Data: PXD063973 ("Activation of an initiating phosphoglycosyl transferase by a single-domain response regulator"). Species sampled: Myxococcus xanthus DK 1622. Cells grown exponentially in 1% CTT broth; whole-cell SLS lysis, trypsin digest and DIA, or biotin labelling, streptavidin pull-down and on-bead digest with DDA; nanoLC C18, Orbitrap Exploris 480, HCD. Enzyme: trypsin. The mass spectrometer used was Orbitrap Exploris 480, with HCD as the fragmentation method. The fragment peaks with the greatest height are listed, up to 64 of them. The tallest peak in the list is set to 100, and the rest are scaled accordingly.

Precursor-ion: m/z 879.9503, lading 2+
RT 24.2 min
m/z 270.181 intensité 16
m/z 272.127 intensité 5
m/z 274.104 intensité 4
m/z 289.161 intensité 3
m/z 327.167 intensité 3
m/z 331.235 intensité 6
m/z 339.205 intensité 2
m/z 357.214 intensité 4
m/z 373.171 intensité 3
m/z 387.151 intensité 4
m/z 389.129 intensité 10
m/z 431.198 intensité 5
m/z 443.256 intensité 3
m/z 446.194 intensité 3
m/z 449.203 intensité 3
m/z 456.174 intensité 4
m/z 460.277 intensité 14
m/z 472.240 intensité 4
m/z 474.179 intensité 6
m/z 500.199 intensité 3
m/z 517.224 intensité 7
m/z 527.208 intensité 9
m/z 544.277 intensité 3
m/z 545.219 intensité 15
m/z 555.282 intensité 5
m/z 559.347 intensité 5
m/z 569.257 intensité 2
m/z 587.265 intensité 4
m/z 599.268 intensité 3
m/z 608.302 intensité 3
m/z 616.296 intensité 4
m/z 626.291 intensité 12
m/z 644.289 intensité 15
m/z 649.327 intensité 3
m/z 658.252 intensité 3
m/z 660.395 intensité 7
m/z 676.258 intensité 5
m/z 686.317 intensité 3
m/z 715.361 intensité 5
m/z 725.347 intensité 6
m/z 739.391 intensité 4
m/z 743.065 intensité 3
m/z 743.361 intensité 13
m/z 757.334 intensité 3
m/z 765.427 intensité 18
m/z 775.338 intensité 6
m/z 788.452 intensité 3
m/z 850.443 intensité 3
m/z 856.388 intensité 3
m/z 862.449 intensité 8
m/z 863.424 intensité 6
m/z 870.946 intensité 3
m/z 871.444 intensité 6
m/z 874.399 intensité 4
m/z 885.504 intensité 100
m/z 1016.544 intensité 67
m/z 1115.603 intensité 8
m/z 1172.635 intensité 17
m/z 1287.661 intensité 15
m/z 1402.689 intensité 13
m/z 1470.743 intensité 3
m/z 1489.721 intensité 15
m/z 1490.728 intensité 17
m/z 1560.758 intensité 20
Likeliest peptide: VVASDDGVMPQTVEAIK - very strong, 99%
Modified residues: none; Explained intensity: 75%; Bond coverage: 13 of 16; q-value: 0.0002; Protein match: Translation initiation factor IF-2 (infB, Q1DAM6); Location: 649-665; Termini: one end was not made by the enzyme; Order taken from the database: A15-K17
What each peak is:
m/z 270.181 intensité 16 (b3)
m/z 272.127 intensité 5 (int(DGV))
m/z 274.104 intensité 4 (int(ASD))
m/z 289.161 intensité 3 (?)
m/z 327.167 intensité 3 (int(PQT))
m/z 331.235 intensité 6 (y3)
m/z 339.205 intensité 2 (b4-H2O)
m/z 357.214 intensité 4 (b4)
m/z 373.171 intensité 3 (int(VASD))
m/z 387.151 intensité 4 (int(DDGV))
m/z 389.129 intensité 10 (int(ASDD))
m/z 431.198 intensité 5 (?)
m/z 443.256 intensité 3 (y8++)
m/z 446.194 intensité 3 (?)
m/z 449.203 intensité 3 (?)
m/z 456.174 intensité 4 (?)
m/z 460.277 intensité 14 (y4)
m/z 472.240 intensité 4 (b5)
m/z 474.179 intensité 6 (?)
m/z 500.199 intensité 3 (?)
m/z 517.224 intensité 7 (?)
m/z 527.208 intensité 9 (?)
m/z 544.277 intensité 3 (?)
m/z 545.219 intensité 15 (?)
m/z 555.282 intensité 5 (int(PQTVE))
m/z 559.347 intensité 5 (y5)
m/z 569.257 intensité 2 (b6-H2O)
m/z 587.265 intensité 4 (b6)
m/z 599.268 intensité 3 (?)
m/z 608.302 intensité 3 (?)
m/z 616.296 intensité 4 (a7)
m/z 626.291 intensité 12 (?)
m/z 644.289 intensité 15 (b7)
m/z 649.327 intensité 3 (?)
m/z 658.252 intensité 3 (?)
m/z 660.395 intensité 7 (y6)
m/z 676.258 intensité 5 (?)
m/z 686.317 intensité 3 (?)
m/z 715.361 intensité 5 (a8)
m/z 725.347 intensité 6 (b8-H2O)
m/z 739.391 intensité 4 (?)
m/z 743.065 intensité 3 (?)
m/z 743.361 intensité 13 (b8)
m/z 757.334 intensité 3 (?)
m/z 765.427 intensité 18 (?)
m/z 775.338 intensité 6 (?)
m/z 788.452 intensité 3 (y7)
m/z 850.443 intensité 3 (?)
m/z 856.388 intensité 3 (b9-H2O)
m/z 862.449 intensité 8 (?)
m/z 863.424 intensité 6 (?)
m/z 870.946 intensité 3 (p-H2O++)
m/z 871.444 intensité 6 (p-NH3++)
m/z 874.399 intensité 4 (b9)
m/z 885.504 intensité 100 (y8)
m/z 1016.544 intensité 67 (y9)
m/z 1115.603 intensité 8 (y10)
m/z 1172.635 intensité 17 (y11)
m/z 1287.661 intensité 15 (y12)
m/z 1402.689 intensité 13 (y13)
m/z 1470.743 intensité 3 (?)
m/z 1489.721 intensité 15 (y14)
m/z 1490.728 intensité 17 (y14 M+1)
m/z 1560.758 intensité 20 (y15)